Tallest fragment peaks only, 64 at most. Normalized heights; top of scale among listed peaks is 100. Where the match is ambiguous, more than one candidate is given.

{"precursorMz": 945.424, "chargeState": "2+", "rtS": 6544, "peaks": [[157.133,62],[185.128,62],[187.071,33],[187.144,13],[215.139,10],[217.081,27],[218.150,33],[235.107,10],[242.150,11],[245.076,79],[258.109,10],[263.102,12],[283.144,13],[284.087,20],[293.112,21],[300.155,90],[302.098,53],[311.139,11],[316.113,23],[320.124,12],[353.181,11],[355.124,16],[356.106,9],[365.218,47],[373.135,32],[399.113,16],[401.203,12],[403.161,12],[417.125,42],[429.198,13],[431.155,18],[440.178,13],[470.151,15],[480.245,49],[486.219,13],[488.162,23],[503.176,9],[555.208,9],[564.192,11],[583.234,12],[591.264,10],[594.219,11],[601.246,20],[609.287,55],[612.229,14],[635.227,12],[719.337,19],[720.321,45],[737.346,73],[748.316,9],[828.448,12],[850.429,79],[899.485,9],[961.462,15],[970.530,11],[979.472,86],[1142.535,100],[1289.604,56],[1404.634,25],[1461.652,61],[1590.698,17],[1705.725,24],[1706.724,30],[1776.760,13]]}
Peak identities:
157.133 → a2
185.128 → b2
187.071 → AD internal
217.081 → DE-CO internal
218.150 → y2
235.107 → DF-CO internal
242.150 → IQ internal
245.076 → DE internal
258.109 → QE internal
263.102 → DF internal
283.144 → FY-CO internal
284.087 → DEG-H2O internal
293.112 → YE internal
300.155 → b3
302.098 → DEG internal
311.139 → FY internal
316.113 → ADE internal
320.124 → GDF internal
355.124 → QED-H2O internal
365.218 → y3
373.135 → QED internal
401.203 → a4
417.125 → DEGD internal
429.198 → b4
440.178 → FYE internal
480.245 → y4
486.219 → b5
555.208 → DFYE internal
583.234 → b6-H2O
601.246 → b6
609.287 → y5
719.337 → y6-H2O
720.321 → y6-NH3
737.346 → y6
748.316 → b7
850.429 → y7
961.462 → y8-H2O
979.472 → y8
1142.535 → y9
1289.604 → y10
1404.634 → y11
1461.652 → y12
1590.698 → y13
1705.725 → y14
1706.724 → y14+i
1776.760 → y15
Sequences that fit:
* IADEGDFYEIQEDFAK - 0.99
Modifications: none
Molecular formula: C85H120N18O31
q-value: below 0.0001
Protein match: Propionyl-CoA carboxylase beta chain (pccB, Q5LUG0)
Location: 290-305
Observed mass: 1888.833 Da
Stretches of unproven order: A15-K16

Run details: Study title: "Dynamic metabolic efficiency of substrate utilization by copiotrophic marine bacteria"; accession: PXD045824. The study's record names Alteromonas macleodii and Ruegeria pomeroyi DSS-3. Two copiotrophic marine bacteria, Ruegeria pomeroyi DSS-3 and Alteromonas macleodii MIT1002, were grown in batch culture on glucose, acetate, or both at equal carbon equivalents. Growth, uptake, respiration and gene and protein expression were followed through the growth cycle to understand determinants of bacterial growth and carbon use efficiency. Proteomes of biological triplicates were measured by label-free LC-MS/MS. Recorded for this sample: strain: DSS-3; material: cells; medium: acetate. Proteins were digested with trypsin. Run on Orbitrap Fusion.